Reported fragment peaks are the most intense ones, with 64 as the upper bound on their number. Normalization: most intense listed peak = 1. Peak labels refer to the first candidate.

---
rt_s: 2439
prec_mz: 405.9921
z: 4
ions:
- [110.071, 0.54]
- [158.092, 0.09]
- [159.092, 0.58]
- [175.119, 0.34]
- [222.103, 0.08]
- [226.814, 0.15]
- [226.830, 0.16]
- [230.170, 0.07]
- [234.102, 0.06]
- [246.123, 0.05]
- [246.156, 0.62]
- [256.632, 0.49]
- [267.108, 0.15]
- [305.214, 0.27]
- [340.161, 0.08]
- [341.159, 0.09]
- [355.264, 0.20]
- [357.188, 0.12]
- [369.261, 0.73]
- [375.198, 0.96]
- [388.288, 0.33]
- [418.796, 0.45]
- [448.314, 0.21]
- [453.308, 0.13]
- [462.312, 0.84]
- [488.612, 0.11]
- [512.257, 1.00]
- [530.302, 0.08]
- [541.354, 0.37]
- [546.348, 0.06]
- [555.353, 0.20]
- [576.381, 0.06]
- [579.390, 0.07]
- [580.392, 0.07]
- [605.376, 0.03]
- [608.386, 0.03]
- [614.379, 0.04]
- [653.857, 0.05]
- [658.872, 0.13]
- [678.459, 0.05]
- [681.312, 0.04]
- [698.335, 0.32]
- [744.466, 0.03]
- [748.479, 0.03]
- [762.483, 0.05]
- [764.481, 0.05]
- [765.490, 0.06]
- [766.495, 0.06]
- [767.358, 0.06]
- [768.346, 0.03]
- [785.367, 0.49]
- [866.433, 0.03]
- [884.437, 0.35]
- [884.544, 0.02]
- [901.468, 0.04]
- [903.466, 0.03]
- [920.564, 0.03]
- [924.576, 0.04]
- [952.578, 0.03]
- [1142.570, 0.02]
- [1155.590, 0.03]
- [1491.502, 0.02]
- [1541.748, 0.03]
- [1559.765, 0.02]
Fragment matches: 512.257 (y4) | 375.198 (y3) | 462.312 (b3(2+)) | 369.261 (b1(2+)) | 246.156 (y2) | 159.092 (immonium W) | 110.071 (immonium H) | 785.367 (y6) | 256.632 (y4(2+)) | 418.796 (b2(2+)) | 884.437 (y7) | 175.119 (y1) | 698.335 (y5) | 305.214 (tag ion) | 555.353 (b4(2+)) | 267.108 (int(HE)) | 453.308 (b3-18(2+)) | 357.188 (y3-18) | 158.092 (y1-17) | 341.159 (y5-17(2+)) | 546.348 (b4-18(2+)) | 767.358 (y6-18) | 681.312 (y5-17) | 768.346 (y6-17) | 866.433 (y7-18)
Suggested sequence: [TMTpro]-K[TMTpro]VSWHEAR (0.99)
Modifications: a TMTpro tag on the N-terminus and a TMTpro tag on K1
Calculated mass: 1619.9393 Da
Intensity explained: 75%
Backbone bonds with an ion: 7 of 7
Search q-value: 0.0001

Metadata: Proteolytic enzyme: trypsin. Acquisition instrument: Orbitrap Fusion Lumos.